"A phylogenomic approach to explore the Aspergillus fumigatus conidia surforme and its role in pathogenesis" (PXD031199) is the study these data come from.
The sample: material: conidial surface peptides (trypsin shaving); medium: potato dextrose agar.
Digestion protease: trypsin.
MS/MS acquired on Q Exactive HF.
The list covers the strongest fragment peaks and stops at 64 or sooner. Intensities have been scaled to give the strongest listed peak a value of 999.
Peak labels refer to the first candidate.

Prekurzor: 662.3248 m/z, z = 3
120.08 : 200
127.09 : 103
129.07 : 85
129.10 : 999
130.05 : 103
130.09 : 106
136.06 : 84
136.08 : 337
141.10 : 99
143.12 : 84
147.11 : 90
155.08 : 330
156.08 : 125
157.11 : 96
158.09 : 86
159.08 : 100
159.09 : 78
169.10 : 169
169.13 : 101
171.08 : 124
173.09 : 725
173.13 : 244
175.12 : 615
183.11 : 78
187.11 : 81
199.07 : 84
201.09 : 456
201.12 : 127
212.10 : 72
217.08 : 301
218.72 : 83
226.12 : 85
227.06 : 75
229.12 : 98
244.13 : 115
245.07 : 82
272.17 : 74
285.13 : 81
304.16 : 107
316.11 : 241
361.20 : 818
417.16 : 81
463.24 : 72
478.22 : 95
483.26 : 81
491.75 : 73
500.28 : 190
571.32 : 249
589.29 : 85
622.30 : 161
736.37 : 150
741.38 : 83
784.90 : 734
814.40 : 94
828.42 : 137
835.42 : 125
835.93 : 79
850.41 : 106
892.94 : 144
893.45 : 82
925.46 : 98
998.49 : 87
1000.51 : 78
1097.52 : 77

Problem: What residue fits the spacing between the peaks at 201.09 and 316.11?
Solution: Measured gap 115.02 versus residue mass 115.03: a match to aspartate (D).

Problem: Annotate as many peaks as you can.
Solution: 175.12 (y1 +R), 304.16 (y2 +E), 500.28 (y4 +PV), 571.32 (y5 +A), 828.42 (y8 +AGE), 736.37 (y14 2+), 784.90 (y15 2+ +P), 835.42 (y16 2+ +T), 892.94 (y17 2+ +D), 201.09 (b2 +AE), 316.11 (b3 +D), 417.16 (b4 +T), 157.11 (y1-H2O), 158.09 (y1-NH3), 173.09 (a2)

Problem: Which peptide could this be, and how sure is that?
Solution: AEDTPAVSRTEAGEAPVER (prob. 99%)

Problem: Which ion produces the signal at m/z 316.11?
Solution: Assignment for m/z 316.11: b3, i.e. the first 3 residues (AED), charge 1+.

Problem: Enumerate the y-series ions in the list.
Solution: y1, y2, y4, y5, y8, y14, y15, y16 and y17.